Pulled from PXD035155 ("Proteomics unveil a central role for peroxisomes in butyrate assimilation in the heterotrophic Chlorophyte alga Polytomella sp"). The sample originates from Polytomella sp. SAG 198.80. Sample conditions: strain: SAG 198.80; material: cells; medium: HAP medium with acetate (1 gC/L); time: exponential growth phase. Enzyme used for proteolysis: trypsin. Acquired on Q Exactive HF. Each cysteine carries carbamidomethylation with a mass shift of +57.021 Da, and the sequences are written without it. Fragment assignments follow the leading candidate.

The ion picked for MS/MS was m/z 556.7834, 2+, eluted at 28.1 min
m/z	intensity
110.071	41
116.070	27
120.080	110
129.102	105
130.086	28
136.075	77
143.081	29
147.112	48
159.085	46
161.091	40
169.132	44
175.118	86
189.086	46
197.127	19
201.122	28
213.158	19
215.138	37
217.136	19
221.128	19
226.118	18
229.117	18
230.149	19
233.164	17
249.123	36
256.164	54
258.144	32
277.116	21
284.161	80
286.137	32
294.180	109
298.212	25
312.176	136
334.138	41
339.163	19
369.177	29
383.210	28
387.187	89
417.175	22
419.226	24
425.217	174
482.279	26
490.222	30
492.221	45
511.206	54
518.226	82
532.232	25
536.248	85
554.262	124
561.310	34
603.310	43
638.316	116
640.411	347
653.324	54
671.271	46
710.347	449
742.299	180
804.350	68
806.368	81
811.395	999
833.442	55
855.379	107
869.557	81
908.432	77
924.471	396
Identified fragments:
y1: 147.112
y2: 294.180
y3: 425.217
y4: 554.262
y5: 653.324
y6: 710.347
y7: 811.395
y8: 924.471
b2: 189.086
y1-H2O: 129.102
y1-NH3: 130.086
y4-H2O: 536.248
b3-H2O: 284.161
a2: 161.091
internal-TI-H2O: 197.127
internal-VE-CO: 201.122
internal-TI: 215.138
internal-VE: 229.117
internal-TGV: 258.144
internal-GVE: 286.137
internal-TGVE: 387.187
internal-GVEM: 417.175
Imm-F: 120.080
Assignment: STITGVEMFK 0.99
Elemental formula: C49H81N11O16S
Explained intensity: 57%
Source protein: Elongation factor Tu (PPAR00522_LOCUS2079, A0A7S0UPJ5)
Order not shown by the fragments: S1-T2